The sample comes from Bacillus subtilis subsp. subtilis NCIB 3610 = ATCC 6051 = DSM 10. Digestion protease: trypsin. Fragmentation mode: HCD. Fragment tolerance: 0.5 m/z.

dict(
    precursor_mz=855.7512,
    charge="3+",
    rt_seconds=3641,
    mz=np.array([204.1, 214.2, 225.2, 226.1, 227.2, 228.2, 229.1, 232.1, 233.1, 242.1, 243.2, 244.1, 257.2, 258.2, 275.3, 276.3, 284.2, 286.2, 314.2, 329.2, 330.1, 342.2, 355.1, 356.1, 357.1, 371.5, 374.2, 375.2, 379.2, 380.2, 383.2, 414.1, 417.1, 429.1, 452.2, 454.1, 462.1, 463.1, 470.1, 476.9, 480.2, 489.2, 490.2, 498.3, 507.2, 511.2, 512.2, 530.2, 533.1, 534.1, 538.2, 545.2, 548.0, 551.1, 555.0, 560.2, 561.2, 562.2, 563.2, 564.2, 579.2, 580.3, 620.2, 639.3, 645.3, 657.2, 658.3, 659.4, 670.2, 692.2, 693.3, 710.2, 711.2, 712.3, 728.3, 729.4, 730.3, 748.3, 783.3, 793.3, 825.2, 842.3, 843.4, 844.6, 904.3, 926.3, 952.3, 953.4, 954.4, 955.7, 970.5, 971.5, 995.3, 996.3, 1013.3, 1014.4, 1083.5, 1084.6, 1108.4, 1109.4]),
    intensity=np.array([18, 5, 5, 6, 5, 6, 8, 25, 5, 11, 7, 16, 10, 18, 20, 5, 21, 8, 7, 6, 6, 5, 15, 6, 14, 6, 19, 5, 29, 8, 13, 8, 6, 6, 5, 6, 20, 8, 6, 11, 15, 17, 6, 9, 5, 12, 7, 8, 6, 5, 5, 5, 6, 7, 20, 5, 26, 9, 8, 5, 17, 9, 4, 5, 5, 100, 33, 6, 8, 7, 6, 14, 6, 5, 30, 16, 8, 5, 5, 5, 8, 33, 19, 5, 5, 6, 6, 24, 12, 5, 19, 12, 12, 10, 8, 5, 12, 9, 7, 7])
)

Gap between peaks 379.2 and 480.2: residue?
A residue mass of 101.0, that of threonine (T), matches the observed gap of 101.0.

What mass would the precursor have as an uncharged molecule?
With 1.00728 as the proton mass, (m/z − 1.00728) × 3 = 2564.232 Da.

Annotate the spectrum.
204.1 (a2), 232.1 (b2), 257.2 (y2-H2O), 374.2 (y3), 375.2 (y3 isotope), 379.2 (b3), 380.2 (b3 isotope), 462.1 (b4-H2O), 463.1 (b4-H2O isotope), 480.2 (b4), 489.2 (y4), 490.2 (y4 isotope), 560.2 (y5), 561.2 (b5-H2O), 562.2 (b5-H2O isotope), 579.2 (b5), 639.3 (y6-H2O), 657.2 (y6), 658.3 (y6 isotope), 692.2 (b6-H2O), 710.2 (b6), 711.2 (b6 isotope), 728.3 (y7), 729.4 (y7 isotope), 793.3 (b7-H2O), 842.3 (y8), 843.4 (y8 isotope), 926.3 (b8), 970.5 (y9), 971.5 (y9 isotope), 1013.3 (b9), 1014.4 (b9 isotope), 1083.5 (y10), 1084.6 (y10 isotope), 1108.4 (b10-H2O)

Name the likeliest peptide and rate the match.
C[Carbamidomethyl]AFTVMTDSLLDQLQNAPADVQK 0.99